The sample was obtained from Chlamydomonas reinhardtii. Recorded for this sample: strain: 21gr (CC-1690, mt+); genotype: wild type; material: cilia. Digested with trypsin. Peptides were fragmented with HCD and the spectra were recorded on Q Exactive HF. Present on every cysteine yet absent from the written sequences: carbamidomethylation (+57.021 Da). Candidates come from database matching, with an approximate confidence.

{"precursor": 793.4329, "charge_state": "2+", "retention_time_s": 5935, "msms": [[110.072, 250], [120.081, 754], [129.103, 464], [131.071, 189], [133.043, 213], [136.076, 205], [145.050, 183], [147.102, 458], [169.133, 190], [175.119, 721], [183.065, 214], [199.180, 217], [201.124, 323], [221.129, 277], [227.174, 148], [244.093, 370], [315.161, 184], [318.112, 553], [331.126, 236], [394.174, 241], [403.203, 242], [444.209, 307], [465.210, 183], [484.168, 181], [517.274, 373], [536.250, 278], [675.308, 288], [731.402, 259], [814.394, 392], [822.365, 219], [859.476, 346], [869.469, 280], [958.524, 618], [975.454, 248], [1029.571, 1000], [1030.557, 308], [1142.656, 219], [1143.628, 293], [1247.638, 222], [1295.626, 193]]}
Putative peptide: LSNELAVQTLNVER (0.99)
Molecular formula: C67H116N20O24 | Calculated monoisotopic mass: 1584.8471 Da | Precursor mass error: +2.6 ppm | Share of listed intensity explained: 32% | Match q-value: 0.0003 | Protein match: Ion transport domain-containing protein (CHLRE_16g655950v5, A0A2K3CT75) | Taxon: Chlamydomonas reinhardtii | Measured neutral mass: 1584.851 Da
Ions assigned: {"y9": 1029.571, "y1": 175.119, "y8": 958.524, "y4": 517.274, "b2": 201.124, "b4": 444.209, "y6": 731.402, "SNE internal": 331.126, "y10": 1142.656}